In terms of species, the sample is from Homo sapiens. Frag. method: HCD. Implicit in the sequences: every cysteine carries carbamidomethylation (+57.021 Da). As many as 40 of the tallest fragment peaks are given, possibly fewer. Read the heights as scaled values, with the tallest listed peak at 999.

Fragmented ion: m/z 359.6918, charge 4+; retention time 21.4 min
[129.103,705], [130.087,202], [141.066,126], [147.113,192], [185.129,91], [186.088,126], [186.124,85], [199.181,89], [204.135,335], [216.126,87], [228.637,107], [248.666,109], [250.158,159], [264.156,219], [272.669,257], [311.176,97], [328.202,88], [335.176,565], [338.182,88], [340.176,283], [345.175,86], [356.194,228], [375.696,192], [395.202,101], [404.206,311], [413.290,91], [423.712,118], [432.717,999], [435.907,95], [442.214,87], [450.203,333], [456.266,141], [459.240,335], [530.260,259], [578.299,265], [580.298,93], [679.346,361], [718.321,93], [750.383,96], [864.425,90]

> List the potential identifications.
MKQALGGATKDMGK [0.99]

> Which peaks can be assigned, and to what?
147.113 [y1]; 204.135 [y2]; 335.176 [y3]; 450.203 [y4]; 578.299 [y5]; 679.346 [y6]; 340.176 [y6 2+]; 750.383 [y7]; 375.696 [y7 2+]; 404.206 [y8 2+]; 864.425 [y9]; 432.717 [y9 2+]; 459.240 [b4]; 129.103 [y1-H2O]; 130.087 [y1-NH3]; 186.124 [y2-H2O]; 395.202 [y8-H2O 2+]; 423.712 [y9-H2O 2+]; 580.298 [y12-NH3 2+]; 442.214 [b4-NH3]; 185.129 [int(AL)]; 186.088 [int(GGA)]; 345.175 [int(TKD)]

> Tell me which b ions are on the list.
b4.

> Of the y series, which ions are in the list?
y1, y2, y3, y4, y5, y6, y7, y8 and y9.

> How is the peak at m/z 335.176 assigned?
The signal at m/z 335.176 corresponds to y3, namely the last 3 residues (MGK), charge 1+.

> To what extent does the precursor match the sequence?
The error is +4.0 ppm relative to the theoretical m/z of 359.6904.